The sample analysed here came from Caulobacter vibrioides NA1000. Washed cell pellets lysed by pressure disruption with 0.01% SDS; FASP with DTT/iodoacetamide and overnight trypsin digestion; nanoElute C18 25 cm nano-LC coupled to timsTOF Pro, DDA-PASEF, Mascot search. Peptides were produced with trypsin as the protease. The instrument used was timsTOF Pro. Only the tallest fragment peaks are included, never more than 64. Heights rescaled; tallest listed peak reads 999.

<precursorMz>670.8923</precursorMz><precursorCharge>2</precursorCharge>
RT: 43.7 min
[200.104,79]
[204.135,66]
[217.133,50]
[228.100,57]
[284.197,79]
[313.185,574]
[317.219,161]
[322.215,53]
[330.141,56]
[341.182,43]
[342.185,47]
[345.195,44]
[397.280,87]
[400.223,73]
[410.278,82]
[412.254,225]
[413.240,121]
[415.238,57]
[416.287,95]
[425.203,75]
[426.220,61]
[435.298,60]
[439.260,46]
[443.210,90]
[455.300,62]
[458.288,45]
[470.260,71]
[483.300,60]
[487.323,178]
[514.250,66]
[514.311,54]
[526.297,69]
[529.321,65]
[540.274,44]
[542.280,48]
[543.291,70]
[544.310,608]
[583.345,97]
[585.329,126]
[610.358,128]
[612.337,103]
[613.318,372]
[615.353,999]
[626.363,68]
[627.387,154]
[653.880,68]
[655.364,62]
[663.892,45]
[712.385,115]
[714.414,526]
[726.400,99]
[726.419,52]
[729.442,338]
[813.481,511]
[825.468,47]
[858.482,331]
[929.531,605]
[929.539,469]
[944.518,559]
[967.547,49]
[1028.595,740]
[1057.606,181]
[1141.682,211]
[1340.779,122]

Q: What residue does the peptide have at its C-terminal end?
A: K, lysine.

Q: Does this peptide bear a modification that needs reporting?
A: No, none to report.

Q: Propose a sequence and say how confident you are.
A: {"AQLVAELEAVVAK": "confident"}

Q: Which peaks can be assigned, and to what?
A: {"200.104": "b2", "313.185": "b3", "317.219": "y3", "412.254": "b4", "413.240": "int(LVAE)", "416.287": "y4", "455.300": "a5", "483.300": "b5", "487.323": "y5", "612.337": "b6", "626.363": "y12-H2O^2+", "729.442": "y7", "858.482": "y8", "929.531": "y9", "1028.595": "y10", "1141.682": "y11", "1340.779": "p"}
Likely co-fragmented peptide: GLLLMVVAPSGVGK, 2+, precursor 670.90. Ions: y2 204.135, b3 284.197, b4 397.280, y6 544.310, b6 627.387, y8 714.414, y9 813.481, y10 944.518, y11 1057.606